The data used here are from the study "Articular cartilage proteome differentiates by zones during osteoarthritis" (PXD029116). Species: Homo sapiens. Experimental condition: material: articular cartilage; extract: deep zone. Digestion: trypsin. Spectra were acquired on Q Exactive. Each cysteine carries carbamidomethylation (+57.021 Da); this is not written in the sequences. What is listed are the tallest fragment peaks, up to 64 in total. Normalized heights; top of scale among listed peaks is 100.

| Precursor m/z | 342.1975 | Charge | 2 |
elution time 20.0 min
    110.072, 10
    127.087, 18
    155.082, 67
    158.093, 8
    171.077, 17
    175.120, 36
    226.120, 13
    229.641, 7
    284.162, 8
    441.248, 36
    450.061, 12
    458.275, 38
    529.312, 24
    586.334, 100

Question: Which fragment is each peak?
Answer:
- y6, 586.334
- b2, 155.082
- y1, 175.120
- y5, 529.312
- a2, 127.087
- y1-NH3, 158.093

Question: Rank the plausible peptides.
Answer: PGTGVPR (90%)

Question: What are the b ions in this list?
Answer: b2.

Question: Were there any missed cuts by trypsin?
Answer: None.

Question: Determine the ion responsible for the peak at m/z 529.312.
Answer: The signal at m/z 529.312 is annotated y5: the last 5 residues (TGVPR), charge 1+.

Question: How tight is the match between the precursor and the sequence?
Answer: The m/z calculates to 342.1954, so the error is +6.2 ppm.